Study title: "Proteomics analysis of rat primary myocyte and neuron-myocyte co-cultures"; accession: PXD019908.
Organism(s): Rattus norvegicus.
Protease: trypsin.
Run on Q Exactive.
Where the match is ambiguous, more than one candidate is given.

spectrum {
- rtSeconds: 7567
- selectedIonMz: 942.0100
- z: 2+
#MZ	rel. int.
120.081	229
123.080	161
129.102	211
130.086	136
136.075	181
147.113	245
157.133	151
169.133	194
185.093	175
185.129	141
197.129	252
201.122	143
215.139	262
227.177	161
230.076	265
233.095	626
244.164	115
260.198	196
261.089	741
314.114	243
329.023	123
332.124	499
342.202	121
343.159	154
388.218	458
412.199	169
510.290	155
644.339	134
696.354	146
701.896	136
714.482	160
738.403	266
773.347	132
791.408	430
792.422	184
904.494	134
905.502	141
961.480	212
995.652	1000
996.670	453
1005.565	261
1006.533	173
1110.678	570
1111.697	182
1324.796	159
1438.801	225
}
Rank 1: EMALDNVDPAILDLIIK (prob. 99%)
Elemental formula: C84H143N19O27S; Precursor error: -3.6 ppm; Bond coverage: 8 of 16
Peak annotations: [(129.10, "y1-18"), (130.09, "y1-17"), (147.11, "y1"), (157.13, "int AL-28"), (185.13, "int AL"), (227.18, "int IL"), (230.08, "int DN"), (233.10, "a2"), (260.20, "y2"), (261.09, "b2"), (314.11, "b3-18"), (332.12, "b3"), (342.20, "int ILD"), (343.16, "int LDN"), (510.29, "int PAILD"), (714.48, "y6"), (773.35, "b7"), (995.65, "y9"), (1110.68, "y10"), (1438.80, "y13")]